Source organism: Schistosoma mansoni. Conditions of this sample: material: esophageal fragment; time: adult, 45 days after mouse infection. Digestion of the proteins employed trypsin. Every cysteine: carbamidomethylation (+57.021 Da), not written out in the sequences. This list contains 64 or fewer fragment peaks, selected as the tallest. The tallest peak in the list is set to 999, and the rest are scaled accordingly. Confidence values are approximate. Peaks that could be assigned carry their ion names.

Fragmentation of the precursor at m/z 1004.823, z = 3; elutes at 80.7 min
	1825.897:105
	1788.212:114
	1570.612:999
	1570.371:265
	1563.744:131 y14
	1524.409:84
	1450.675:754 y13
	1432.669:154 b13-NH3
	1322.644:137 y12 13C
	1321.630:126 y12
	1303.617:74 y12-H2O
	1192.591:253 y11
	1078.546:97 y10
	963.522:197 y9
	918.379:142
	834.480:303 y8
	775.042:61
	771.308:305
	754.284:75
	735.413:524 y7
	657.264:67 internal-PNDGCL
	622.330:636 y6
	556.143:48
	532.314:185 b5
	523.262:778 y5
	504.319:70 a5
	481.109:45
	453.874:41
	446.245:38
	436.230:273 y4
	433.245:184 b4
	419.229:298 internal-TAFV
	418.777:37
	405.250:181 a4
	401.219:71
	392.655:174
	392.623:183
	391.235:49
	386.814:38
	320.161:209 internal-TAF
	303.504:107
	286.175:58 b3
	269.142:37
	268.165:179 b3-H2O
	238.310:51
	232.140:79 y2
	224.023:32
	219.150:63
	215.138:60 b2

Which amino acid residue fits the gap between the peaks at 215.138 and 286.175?
Between the peaks lies a gap of 71.037, matching alanine (A), for which the residue mass is 71.037.

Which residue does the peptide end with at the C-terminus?
Arginine (R)

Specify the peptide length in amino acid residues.
The peptide has 27 residues.

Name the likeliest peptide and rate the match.
ITAFVPNDGCLNFIEENDEVLVSGFGR 0.99

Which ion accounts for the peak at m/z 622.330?
The identity of the m/z 622.330 peak is y6: the last 6 residues (VSGFGR), charge 1+.

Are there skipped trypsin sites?
It has none.